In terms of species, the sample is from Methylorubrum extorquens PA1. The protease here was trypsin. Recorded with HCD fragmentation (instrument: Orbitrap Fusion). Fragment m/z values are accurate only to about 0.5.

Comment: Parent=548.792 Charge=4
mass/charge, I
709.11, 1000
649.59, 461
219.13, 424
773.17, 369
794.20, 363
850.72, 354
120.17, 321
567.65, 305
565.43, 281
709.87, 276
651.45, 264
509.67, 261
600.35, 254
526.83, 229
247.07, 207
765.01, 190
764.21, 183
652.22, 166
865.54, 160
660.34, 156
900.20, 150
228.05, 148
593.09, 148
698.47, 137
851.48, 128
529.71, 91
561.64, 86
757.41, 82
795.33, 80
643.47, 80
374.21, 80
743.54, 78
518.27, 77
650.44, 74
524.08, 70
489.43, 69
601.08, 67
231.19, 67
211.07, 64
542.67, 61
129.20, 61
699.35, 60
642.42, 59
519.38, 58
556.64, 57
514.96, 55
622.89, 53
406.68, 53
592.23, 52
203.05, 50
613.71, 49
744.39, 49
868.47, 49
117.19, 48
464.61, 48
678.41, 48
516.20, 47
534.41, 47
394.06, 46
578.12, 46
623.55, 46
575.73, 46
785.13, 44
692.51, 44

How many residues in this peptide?
19 amino acid residues.

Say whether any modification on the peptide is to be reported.
None to report.

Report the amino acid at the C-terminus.
Residue: arginine (R).

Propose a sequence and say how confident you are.
VFFVLTGEDRKPAKDDAQR, secure, 99%

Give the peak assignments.
120.17: immonium F; 219.13: a2; 247.07: b2; 374.21: y3; 394.06: b3; 529.71: y14^3+; 567.65: y15^3+; 593.09: y10^2+; 600.35: y16^3+; 698.47: y18^3+; 764.21: b7; 794.20: y14^2+; 850.72: y15^2+; 900.20: y8

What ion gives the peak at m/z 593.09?
The peak at m/z 593.09 is y10^2+: the last 10 residues (RKPAKDDAQR), charge 2+.

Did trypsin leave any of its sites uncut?
2; cleavage was missed after R10 and K14.

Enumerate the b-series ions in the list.
b2, b3 and b7.